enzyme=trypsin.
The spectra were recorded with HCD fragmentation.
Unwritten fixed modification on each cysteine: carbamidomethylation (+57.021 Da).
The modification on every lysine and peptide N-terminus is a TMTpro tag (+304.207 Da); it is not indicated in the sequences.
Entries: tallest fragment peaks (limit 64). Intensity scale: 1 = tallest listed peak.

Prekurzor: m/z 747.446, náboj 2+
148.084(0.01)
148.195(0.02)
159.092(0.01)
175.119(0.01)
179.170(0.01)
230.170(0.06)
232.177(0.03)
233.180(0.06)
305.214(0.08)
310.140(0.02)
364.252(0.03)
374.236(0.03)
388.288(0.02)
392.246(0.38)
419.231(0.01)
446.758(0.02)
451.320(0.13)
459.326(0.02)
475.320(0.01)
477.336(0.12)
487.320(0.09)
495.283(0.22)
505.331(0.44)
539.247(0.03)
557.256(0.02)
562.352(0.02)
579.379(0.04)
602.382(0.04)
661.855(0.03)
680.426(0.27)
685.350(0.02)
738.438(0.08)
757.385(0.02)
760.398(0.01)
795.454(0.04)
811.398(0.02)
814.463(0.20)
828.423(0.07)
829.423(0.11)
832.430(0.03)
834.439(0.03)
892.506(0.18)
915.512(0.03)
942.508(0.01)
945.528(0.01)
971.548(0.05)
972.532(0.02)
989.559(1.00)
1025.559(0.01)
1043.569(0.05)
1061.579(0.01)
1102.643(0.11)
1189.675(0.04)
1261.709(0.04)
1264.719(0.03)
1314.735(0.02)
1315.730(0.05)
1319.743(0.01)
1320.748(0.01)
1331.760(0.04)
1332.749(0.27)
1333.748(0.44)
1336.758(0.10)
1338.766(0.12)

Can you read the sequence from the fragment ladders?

The precursor, m/z 747.446 with charge state 2+, has neutral mass 1492.877 Da.

y ladder (C-terminus first), start = water + proton (19.018):
y1 451.320: +432.302 = K(+304.21)
y2 579.379: +128.059 = Q
y3 680.426: +101.047 = T
y4 795.454: +115.028 = D
y5 892.506: +97.052 = P
y6 989.559: +97.053 = P
y7 1102.643: +113.084 = L/I
The gap from the last y ion to the whole peptide (MH+) is 391.24, which corresponds to S with the terminal +304.21

Series: b; read from: N-terminus; start: a proton (1.007):
b1 392.246: +391.239 = S with the terminal +304.21
b2 505.331: +113.085 = L/I
b3 602.382: +97.051 = P
b5 814.463: +212.081 = maybe D + P; order not shown
b6 915.512: +101.049 = T
b7 1043.569: +128.057 = Q
From the last b ion to the whole peptide (MH+ - H2O): 432.31 = K(+304.21)

The peptide comes out as SLPPDTQK, calculated mass 1492.875 Da. Caveat: nothing in these steps tells L from I.

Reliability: 0.99
Fragment matches: y1 (451.320) | y2 (579.379) | y3 (680.426) | y4 (795.454) | y5 (892.506) | y5 2+ (446.758) | y6 (989.559) | y6 2+ (495.283) | y7 (1102.643) | b1 (392.246) | b2 (505.331) | b3 (602.382) | b5 (814.463) | b6 (915.512) | b7 (1043.569) | y2-NH3 (562.352) | y6-H2O (971.548) | y6-NH3 (972.532) | b2-H2O (487.320) | b7-H2O (1025.559) | a1 (364.252) | a2 (477.336) | precursor-H2O 2+ (738.438) | int(PPD) (310.140) | int(PPDTQ) (539.247) | whole tag (305.214)